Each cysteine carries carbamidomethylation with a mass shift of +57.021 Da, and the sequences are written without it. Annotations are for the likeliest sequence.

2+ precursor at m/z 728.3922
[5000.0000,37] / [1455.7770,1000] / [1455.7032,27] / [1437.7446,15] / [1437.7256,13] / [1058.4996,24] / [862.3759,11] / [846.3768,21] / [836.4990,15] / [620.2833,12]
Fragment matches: y5 = 620.2833, y7 +PE = 846.3768, b7 = 836.4990, p = 1455.7770
Candidates, best first: {"IQVLRPEGVCER": 0.30, "IQVIRPEGVCER": 0.30, "none of these": 0.40}
I/L variants: identical fragment masses.
Measured neutral mass: 1454.770 Da

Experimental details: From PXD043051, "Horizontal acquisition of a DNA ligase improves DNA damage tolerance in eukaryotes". Taxonomy: Adineta vaga. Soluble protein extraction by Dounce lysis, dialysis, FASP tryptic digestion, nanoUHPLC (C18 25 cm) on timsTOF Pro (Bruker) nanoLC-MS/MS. Peptides were produced with trypsin as the protease. The instrument used was timsTOF Pro.